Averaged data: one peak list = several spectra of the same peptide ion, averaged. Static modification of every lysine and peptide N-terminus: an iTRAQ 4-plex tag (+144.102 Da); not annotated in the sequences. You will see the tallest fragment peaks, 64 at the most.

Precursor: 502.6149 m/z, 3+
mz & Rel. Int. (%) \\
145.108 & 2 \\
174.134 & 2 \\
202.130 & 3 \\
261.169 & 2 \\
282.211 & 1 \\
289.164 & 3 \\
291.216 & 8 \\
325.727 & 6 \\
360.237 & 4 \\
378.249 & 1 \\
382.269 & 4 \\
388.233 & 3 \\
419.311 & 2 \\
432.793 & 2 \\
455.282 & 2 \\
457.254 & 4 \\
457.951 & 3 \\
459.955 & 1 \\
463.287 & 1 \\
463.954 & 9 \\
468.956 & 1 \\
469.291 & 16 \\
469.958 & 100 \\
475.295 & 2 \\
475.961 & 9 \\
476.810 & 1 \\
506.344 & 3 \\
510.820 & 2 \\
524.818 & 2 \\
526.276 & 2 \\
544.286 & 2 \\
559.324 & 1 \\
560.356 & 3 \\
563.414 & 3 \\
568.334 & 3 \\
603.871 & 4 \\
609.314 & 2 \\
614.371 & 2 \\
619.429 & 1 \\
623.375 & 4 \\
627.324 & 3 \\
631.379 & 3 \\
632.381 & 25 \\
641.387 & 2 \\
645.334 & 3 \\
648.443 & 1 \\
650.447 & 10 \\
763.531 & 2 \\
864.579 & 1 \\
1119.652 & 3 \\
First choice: GSVS[Phospho]STISKK (0.65); alternatively GSVSS[Phospho]TISKK (0.30)
Same sequence; the site is what is uncertain.
Fragment assignments, assuming the first:
m/z 291.216: y1
m/z 563.414: y2
m/z 282.211: y2(2+)
m/z 650.447: y3
m/z 325.727: y3(2+)
m/z 763.531: y4
m/z 382.269: y4(2+)
m/z 864.579: y5
m/z 432.793: y5(2+)
m/z 202.130: b1
m/z 289.164: b2
m/z 388.233: b3
m/z 510.820: y7-H3PO4(2+)
m/z 560.356: y8-H3PO4(2+)
m/z 603.871: y9-H3PO4(2+)
m/z 457.254: b4-H3PO4
m/z 544.286: b5-H3PO4
m/z 645.334: b6-H3PO4
m/z 559.324: b9-H3PO4(2+)
m/z 174.134: a1
m/z 261.169: a2
m/z 360.237: a3
m/z 469.958: p-H3PO4(3+)
m/z 145.108: intact tag

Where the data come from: The sample is from Plasmodium falciparum. The fragments were produced by HCD.